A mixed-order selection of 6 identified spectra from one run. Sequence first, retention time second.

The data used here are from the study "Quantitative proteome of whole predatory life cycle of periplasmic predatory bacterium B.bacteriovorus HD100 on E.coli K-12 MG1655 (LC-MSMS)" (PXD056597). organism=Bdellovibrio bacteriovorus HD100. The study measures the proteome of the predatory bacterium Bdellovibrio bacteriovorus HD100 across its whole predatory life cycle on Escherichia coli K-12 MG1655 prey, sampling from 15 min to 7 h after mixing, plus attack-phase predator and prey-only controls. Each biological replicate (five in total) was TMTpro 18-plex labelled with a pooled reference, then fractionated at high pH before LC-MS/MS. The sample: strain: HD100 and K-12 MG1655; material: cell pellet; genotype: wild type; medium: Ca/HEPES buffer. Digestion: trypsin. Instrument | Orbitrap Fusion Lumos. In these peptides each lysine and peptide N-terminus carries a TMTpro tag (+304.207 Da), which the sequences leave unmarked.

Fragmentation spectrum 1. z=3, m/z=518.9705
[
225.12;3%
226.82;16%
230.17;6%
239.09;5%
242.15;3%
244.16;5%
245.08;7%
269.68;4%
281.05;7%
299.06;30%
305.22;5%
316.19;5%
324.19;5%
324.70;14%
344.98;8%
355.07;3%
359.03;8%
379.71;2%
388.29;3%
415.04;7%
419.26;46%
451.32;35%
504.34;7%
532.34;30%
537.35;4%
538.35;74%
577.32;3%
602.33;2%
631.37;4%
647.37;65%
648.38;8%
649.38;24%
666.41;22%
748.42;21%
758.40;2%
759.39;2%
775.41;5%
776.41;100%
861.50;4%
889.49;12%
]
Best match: NIDELQSK 99%
Labelled peaks: internal-LQ (242.15); internal-DE (245.08); y2^2 (269.68); intact tag (305.22); y3-18^2 (324.70); b1 (419.26); y1 (451.32); a2 (504.34); b2 (532.34); y2 (538.35); b3 (647.37); y3-17 (649.38); y3 (666.41); a4 (748.42); b4-18 (758.40); b4-17 (759.39); b4 (776.41); a5 (861.50); b5 (889.49)
Retention time: 54.4 min

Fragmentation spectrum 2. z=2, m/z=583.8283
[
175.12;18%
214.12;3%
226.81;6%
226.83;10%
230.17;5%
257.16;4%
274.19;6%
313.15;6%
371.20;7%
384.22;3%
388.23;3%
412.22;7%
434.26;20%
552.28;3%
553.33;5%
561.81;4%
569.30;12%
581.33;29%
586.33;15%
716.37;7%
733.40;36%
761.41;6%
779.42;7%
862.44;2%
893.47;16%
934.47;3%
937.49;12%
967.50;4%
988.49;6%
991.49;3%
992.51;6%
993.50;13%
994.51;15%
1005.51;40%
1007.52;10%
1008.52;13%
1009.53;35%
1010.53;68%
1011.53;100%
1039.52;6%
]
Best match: EFPTNVR 99%
Labelled peaks: y1 (175.12); y2-17 (257.16); y2 (274.19); internal-PTN (313.15); y3-17 (371.20); y3 (388.23); internal-PTNV (412.22); b1 (434.26); a2 (553.33); y5-17 (569.30); b2 (581.33); y5 (586.33); y6-17 (716.37); y6 (733.40); b4-18 (761.41); b4 (779.42); b5 (893.47)
Retention time: 49.4 min

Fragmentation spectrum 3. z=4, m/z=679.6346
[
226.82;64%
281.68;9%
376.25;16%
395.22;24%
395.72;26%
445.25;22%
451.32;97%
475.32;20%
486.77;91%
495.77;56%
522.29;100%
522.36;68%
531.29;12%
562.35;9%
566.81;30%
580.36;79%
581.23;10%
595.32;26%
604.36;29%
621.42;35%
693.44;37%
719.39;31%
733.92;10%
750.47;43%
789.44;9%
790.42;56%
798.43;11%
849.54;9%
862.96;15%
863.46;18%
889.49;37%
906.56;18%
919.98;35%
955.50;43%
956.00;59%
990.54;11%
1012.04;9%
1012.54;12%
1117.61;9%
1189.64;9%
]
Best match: AVEQGASGLLVHEENALIEK 99%
Labelled peaks: y2-18^2 (281.68); b1 (376.25); y1 (451.32); b2 (475.32); y2-18 (562.35); y2 (580.36); b3 (604.36); y3 (693.44); b12^2 (733.92); b5 (789.44); b13^2 (798.43); b14^2 (862.96); b14^2+i (863.46); b15^2 (919.98); b16^2 (955.50); b16^2+i (956.00); b17^2 (1012.04); b17^2+i (1012.54); b9 (1117.61)
Probable co-eluting peptide: DIADAVTAAGVEVAK/3 at m/z 680.06, with y2 (522.36); y3 (621.42); b4 (719.39); y4 (750.47); b5 (790.42); y5 (849.54); b6 (889.49); b7 (990.54); b10 (1189.64)
Retention time: 78.0 min

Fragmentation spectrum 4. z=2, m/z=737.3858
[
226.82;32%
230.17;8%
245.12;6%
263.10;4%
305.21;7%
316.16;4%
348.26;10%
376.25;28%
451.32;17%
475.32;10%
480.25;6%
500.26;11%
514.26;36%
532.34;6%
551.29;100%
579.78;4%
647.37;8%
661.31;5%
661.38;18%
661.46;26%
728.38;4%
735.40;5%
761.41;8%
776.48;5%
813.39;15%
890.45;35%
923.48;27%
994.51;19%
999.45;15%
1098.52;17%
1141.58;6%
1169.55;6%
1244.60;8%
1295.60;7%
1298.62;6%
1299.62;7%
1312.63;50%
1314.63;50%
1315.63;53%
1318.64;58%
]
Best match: AVGEFDAFASR 99%
Labelled peaks: y2-17 (245.12); intact tag (305.21); y3-17 (316.16); a1 (348.26); b1 (376.25); b2 (475.32); y4 (480.25); b3 (532.34); y5 (551.29); b4 (661.38); precursor-18^2 (728.38); y7 (813.39); b6 (923.48); b7 (994.51); y9 (999.45); y10 (1098.52); b8 (1141.58)
Retention time: 68.4 min

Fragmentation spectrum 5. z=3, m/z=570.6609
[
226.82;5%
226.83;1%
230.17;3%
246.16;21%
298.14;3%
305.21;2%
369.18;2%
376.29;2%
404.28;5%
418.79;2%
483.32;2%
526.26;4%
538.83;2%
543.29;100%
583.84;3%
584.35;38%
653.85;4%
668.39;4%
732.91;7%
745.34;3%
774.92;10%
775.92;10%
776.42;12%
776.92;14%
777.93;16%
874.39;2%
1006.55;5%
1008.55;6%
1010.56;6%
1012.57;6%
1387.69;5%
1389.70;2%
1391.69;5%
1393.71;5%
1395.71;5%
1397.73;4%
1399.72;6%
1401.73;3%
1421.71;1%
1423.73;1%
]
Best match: VKESDPAEAR 99%
Labelled peaks: y2 (246.16); internal-PAE (298.14); intact tag (305.21); internal-PAEA (369.18); a1 (376.29); b1 (404.28); b2^2 (418.79); b3^2 (483.32); y5-17 (526.26); y5 (543.29); b5^2 (584.35); y9^2 (653.85); b7^2 (668.39); b8^2 (732.91); y7 (745.34); y8 (874.39)
Retention time: 37.1 min

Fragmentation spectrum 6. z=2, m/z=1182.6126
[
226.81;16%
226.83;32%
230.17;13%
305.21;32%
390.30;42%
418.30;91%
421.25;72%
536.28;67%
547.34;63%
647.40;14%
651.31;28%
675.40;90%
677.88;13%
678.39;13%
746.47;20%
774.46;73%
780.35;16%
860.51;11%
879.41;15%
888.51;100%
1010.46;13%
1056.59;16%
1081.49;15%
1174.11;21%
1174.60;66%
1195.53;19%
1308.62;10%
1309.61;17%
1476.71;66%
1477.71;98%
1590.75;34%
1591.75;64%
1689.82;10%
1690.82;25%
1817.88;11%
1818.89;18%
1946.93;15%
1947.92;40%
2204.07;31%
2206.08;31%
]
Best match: IEQVNPALNAMVEDDFVR 99%
Labelled peaks: intact tag (305.21); a1 (390.30); b1 (418.30); y3 (421.25); y4 (536.28); b2 (547.34); a3 (647.40); y5 (651.31); b3 (675.40); a4 (746.47); b4 (774.46); y6 (780.35); a5 (860.51); y7 (879.41); b5 (888.51); y8 (1010.46); b7 (1056.59); y9 (1081.49); precursor-17^2 (1174.11); y10 (1195.53); y11 (1308.62); y13 (1476.71); y13+i (1477.71); y14 (1590.75); y14+i (1591.75); y15 (1689.82); y16 (1817.88); y16+i (1818.89); y17 (1946.93)
Retention time: 85.2 min